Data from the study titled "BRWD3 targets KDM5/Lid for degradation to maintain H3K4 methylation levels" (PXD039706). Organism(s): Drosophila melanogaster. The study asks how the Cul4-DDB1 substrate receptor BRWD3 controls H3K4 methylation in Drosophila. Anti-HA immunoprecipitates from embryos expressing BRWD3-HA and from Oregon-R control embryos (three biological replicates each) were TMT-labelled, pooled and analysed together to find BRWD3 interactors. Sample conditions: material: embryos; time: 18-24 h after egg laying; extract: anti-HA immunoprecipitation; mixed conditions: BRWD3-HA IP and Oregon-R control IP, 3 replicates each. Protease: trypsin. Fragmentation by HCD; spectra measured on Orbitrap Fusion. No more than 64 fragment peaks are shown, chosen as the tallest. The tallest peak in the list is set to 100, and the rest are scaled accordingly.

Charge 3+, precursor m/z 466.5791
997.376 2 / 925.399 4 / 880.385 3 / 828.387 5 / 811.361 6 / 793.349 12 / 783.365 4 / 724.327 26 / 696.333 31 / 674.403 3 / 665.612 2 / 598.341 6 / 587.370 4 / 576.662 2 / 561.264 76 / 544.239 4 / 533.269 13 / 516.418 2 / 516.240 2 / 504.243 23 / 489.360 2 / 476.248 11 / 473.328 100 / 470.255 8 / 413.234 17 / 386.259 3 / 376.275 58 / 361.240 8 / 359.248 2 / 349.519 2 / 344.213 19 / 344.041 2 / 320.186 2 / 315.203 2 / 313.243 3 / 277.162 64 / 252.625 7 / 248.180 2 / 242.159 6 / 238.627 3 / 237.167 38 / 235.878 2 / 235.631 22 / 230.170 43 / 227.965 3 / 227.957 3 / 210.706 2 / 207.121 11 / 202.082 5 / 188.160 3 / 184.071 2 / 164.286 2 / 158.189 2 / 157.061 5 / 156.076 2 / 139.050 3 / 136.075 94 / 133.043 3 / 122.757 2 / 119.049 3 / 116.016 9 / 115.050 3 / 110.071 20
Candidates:
1. (tmt)-NC(cam)GYSNPK(tmt), 99%
PTMs: a TMT 6/10/11-plex tag on the N-terminus, carbamidomethylation on C2 and a TMT 6/10/11-plex tag on K8; Molecular formula: C54[13C]8H98N14[15N]2O18S; Backbone bonds with an ion: 7 of 7; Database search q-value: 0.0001; Observed mass: 1396.715 Da
Matched peaks:
997.376 2 n/a / 925.399 4 b6 / 880.385 3 n/a / 828.387 5 n/a / 811.361 6 b5 / 793.349 12 b5-H2O / 783.365 4 a5 / 724.327 26 b4 / 696.333 31 a4 / 674.403 3 y4 / 665.612 2 n/a / 598.341 6 n/a / 587.370 4 y3 / 576.662 2 n/a / 561.264 76 b3 / 544.239 4 b3-NH3 / 533.269 13 a3 / 516.418 2 n/a / 516.240 2 n/a / 504.243 23 b2 / 489.360 2 n/a / 476.248 11 a2 / 473.328 100 y2 / 470.255 8 n/a / 413.234 17 n/a / 386.259 3 n/a / 376.275 58 y1 / 361.240 8 n/a / 359.248 2 y1-NH3 / 349.519 2 n/a / 344.213 19 b1 / 344.041 2 n/a / 320.186 2 n/a / 315.203 2 n/a / 313.243 3 n/a / 277.162 64 n/a / 252.625 7 n/a / 248.180 2 n/a / 242.159 6 n/a / 238.627 3 n/a / 237.167 38 y2++ / 235.878 2 n/a / 235.631 22 n/a / 230.170 43 intact tag / 227.965 3 n/a / 227.957 3 n/a / 210.706 2 n/a / 207.121 11 n/a / 202.082 5 int. SN / 188.160 3 n/a / 184.071 2 int. SN-H2O / 164.286 2 n/a / 158.189 2 n/a / 157.061 5 n/a / 156.076 2 n/a / 139.050 3 n/a / 136.075 94 Y immonium / 133.043 3 C(cam) immonium / 122.757 2 n/a / 119.049 3 n/a / 116.016 9 n/a / 115.050 3 n/a / 110.071 20 n/a